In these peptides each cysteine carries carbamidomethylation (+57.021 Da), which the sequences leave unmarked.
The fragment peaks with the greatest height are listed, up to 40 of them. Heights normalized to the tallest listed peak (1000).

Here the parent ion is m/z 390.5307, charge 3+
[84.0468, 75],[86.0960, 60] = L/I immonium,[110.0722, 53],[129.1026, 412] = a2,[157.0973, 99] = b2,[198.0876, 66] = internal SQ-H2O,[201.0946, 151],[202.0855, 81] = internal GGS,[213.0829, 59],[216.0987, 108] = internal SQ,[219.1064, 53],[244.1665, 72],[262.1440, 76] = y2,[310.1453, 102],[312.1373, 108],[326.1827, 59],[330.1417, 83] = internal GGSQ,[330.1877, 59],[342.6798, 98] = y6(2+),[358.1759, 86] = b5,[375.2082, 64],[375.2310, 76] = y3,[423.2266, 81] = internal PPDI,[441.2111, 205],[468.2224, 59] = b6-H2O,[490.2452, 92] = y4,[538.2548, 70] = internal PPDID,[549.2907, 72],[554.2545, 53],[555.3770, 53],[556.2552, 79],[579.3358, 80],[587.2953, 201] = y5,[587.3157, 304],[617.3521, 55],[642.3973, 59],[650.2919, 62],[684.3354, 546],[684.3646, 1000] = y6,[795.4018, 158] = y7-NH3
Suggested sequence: GVGGSQPPDIDK
Confidence: 0.99
Runners-up: none close
Mods: none; Chemical formula: C49H80N14O19; Theoretical neutral mass: 1168.5724 Da; Precursor error: -1.8 ppm; Explained intensity: 55%; Protein match: Aminopeptidase N (ANPEP, P15144); Location: 141-152; Protein's organism: Homo sapiens; Order taken from the database: G1-V2, G3-S5, D11-K12

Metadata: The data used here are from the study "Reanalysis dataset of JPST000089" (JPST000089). Organism of origin: Homo sapiens. Conditions of this sample: strain: TIG-120; material: dermal fibroblast cells. Proteolytic enzyme: trypsin. Instrument of acquisition: TripleTOF 5600.